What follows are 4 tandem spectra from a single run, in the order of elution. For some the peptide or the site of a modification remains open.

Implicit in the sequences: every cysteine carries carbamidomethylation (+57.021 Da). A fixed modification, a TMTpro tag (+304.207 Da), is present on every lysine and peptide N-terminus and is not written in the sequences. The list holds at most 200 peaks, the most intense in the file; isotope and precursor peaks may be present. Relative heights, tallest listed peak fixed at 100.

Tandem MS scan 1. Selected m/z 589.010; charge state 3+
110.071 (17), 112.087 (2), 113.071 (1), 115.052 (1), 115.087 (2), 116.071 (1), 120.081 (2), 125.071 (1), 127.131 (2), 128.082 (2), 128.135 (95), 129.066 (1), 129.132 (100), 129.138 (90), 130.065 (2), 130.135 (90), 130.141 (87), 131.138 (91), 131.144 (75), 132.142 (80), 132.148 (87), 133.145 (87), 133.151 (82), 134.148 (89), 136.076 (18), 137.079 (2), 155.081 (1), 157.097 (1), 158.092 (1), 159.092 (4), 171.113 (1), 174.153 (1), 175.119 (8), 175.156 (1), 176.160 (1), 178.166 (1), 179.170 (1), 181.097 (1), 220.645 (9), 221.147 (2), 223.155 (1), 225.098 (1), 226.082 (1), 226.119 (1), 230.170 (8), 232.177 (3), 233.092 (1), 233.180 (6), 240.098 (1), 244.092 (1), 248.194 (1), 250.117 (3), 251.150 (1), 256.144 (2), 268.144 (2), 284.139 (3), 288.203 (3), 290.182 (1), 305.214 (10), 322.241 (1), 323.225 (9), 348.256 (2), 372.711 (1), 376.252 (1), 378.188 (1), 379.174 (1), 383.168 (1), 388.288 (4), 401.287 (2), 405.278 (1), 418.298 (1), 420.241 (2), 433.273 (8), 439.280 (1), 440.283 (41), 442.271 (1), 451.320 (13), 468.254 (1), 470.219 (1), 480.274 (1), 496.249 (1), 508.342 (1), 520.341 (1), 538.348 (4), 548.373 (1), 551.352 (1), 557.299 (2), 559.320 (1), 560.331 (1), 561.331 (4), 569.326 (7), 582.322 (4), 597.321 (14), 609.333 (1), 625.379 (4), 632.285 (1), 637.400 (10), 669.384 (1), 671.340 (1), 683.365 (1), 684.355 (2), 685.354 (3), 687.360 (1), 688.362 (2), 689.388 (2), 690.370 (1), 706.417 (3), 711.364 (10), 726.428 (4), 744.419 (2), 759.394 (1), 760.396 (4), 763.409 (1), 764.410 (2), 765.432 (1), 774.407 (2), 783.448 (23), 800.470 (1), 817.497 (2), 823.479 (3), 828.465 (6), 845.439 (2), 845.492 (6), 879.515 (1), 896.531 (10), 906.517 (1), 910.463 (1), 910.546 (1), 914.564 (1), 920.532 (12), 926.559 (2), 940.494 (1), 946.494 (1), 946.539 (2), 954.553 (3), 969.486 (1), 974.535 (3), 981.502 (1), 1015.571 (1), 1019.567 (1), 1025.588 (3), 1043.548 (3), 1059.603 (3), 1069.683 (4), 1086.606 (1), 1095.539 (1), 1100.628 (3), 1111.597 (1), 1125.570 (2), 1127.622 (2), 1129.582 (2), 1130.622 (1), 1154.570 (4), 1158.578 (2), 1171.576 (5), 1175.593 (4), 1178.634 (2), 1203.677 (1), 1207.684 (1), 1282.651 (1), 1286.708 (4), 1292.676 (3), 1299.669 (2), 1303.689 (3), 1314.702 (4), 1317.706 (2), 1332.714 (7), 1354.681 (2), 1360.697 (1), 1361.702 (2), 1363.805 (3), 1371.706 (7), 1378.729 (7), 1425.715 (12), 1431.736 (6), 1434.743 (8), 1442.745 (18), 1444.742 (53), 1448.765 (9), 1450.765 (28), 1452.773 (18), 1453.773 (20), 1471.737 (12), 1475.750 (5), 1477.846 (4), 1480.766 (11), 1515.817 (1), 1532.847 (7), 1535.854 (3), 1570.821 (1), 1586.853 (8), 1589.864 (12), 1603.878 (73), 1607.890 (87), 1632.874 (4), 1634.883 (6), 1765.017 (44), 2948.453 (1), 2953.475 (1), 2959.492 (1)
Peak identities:
  451.320 y1 +K
  637.400 y2 +W
  823.479 y3 +W
  920.532 y4 +P
  433.273 b1 +Q
  561.331 b2 +Q
  689.388 b3 +Q
  845.492 b4 +R
  1314.702 b7 +PWW
  1059.603 y5-NH3
  828.465 b4-NH3
  1111.597 b6-NH3
  405.278 a1
  817.497 a4
  1286.708 a7
  1765.017 p
  112.087 Imm-R-NH3
  159.092 Imm-W
  305.214 intact tag
  127.131 tag reporter
  128.135 tag reporter
  129.132 tag reporter
  129.138 tag reporter
  130.135 tag reporter
  130.141 tag reporter
  131.138 tag reporter
  131.144 tag reporter
  132.142 tag reporter
  132.148 tag reporter
  133.145 tag reporter
  133.151 tag reporter
  134.148 tag reporter
Proposed peptides:
1. QQQRPWWK, 0.90
PTMs: only the fixed ones; Chemical formula: C70[13C]14H127N19[15N]4O18; Protein match: Ubiquinol-cytochrome c reductase complex assembly factor 4 (Uqcc4, D4ACY1); Location: 73-80

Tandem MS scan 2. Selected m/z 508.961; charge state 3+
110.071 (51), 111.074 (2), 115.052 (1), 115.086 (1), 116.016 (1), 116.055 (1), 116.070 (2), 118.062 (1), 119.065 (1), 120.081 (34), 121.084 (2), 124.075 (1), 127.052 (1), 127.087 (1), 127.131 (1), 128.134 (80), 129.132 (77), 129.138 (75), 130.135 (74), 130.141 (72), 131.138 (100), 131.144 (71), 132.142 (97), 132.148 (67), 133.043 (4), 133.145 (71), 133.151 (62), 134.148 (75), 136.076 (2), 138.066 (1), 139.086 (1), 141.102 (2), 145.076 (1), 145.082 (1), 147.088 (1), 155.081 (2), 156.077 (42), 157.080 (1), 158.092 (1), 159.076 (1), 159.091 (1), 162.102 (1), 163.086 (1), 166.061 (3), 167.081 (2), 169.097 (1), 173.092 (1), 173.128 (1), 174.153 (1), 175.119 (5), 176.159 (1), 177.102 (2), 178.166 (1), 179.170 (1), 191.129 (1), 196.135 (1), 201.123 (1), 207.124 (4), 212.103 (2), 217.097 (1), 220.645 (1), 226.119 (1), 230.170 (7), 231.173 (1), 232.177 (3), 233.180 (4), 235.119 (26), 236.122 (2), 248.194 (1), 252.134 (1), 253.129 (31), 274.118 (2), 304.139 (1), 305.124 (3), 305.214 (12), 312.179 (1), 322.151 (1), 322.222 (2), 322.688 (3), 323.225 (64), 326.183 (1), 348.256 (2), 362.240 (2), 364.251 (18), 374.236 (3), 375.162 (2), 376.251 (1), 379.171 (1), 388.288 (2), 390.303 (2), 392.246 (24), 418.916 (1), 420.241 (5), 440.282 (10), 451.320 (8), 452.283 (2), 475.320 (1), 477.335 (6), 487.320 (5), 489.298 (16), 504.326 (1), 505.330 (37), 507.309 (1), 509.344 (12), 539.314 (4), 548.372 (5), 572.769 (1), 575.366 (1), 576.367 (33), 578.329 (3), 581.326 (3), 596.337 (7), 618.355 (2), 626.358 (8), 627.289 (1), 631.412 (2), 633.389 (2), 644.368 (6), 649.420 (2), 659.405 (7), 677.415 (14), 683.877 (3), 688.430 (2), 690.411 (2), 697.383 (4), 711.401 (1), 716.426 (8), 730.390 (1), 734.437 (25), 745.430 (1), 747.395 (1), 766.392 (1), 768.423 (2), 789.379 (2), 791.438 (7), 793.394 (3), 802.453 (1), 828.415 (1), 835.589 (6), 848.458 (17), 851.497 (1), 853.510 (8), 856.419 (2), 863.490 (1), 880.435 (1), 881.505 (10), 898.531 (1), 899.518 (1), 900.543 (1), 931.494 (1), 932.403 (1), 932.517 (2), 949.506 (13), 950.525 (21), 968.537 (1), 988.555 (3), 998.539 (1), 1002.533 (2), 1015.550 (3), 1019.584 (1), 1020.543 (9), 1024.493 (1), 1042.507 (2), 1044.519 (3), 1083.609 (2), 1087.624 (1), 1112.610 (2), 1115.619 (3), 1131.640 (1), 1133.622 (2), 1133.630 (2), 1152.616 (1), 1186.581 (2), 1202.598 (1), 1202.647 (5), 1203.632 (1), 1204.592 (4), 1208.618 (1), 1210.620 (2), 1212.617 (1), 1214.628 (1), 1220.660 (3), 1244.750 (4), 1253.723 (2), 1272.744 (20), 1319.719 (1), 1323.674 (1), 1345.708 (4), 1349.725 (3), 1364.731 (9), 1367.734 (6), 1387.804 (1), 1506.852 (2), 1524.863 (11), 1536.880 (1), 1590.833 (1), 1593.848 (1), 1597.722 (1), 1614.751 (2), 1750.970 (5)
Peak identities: no assignments
Proposed peptides: unknown

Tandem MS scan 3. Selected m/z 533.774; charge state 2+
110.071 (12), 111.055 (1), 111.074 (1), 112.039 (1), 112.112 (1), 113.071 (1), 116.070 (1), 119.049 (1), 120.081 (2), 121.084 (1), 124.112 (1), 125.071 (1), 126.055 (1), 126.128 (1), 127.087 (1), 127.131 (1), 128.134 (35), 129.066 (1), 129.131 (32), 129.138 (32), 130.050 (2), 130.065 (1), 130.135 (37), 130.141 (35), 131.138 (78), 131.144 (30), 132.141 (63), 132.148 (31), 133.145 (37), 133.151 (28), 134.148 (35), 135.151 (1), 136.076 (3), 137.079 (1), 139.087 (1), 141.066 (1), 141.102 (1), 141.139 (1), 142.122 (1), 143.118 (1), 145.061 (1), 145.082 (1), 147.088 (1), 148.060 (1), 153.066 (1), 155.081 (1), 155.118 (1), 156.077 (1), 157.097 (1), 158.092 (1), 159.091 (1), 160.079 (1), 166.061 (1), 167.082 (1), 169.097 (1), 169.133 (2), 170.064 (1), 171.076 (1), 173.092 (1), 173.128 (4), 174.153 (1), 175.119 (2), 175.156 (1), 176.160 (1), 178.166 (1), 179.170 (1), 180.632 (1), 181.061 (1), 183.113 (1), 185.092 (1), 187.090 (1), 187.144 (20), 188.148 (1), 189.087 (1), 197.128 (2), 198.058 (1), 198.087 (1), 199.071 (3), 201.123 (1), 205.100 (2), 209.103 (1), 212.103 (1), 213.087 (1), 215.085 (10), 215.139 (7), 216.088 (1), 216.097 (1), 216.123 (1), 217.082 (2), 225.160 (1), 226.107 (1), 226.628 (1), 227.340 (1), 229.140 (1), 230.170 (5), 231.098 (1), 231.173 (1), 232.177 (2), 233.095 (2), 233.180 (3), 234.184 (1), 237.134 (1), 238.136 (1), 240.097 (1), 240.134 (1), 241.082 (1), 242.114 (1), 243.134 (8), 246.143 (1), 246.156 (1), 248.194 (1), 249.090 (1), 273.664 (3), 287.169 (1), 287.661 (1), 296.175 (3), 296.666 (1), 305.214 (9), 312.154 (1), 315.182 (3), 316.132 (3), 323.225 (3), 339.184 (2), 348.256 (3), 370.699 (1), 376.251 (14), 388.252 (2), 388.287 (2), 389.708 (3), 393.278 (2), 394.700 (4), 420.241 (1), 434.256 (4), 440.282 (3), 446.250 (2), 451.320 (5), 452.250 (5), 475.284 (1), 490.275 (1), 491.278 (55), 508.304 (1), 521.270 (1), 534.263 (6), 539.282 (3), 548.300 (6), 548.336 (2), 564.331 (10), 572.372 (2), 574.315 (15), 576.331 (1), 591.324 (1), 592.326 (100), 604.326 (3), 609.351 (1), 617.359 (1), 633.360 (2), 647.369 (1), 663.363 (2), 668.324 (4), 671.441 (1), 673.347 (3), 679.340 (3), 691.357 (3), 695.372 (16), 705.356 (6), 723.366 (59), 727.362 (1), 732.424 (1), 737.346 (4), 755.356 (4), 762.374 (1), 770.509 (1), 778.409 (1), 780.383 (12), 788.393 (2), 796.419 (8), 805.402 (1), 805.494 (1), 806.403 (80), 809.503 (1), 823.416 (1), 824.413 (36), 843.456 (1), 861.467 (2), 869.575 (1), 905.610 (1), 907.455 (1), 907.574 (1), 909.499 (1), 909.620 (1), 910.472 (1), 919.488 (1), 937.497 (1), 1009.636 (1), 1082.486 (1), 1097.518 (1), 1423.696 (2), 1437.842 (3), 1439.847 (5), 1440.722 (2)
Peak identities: no assignments
Proposed peptides: not identified

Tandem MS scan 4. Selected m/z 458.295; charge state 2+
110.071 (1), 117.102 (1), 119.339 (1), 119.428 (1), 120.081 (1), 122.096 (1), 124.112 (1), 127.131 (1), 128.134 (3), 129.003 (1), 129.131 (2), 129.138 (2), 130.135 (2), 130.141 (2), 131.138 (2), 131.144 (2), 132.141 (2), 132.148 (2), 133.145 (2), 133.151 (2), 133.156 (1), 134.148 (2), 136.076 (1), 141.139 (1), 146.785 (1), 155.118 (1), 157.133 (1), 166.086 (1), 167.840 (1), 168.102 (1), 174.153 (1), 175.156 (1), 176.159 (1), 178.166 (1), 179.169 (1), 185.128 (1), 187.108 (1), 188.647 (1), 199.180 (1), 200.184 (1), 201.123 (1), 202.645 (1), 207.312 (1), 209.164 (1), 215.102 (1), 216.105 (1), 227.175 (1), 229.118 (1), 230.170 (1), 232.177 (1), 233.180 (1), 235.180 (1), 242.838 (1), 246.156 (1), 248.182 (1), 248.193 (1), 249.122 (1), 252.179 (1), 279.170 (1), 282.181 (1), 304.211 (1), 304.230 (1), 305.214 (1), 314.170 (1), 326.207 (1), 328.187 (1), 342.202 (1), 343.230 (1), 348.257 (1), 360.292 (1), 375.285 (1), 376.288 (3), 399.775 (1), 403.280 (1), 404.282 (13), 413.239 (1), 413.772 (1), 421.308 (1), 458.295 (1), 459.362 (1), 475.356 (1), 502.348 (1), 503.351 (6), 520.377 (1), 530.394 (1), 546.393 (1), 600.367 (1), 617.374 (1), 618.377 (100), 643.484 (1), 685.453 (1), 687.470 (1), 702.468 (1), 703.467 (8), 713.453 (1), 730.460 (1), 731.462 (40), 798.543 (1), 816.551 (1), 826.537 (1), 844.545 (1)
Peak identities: no assignments
Proposed peptides: unidentified

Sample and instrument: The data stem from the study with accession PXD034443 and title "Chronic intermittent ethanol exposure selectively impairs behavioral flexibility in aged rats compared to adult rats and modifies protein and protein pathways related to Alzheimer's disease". The biological material was derived from Rattus norvegicus. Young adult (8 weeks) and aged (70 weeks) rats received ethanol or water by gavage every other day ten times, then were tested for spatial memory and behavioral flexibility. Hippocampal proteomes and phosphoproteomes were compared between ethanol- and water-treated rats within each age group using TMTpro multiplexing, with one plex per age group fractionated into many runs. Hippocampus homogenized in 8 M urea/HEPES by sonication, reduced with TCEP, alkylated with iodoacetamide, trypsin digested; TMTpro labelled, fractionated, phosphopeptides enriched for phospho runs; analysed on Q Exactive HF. Peptides were produced with trypsin as the protease. The instrument used was Q Exactive HF.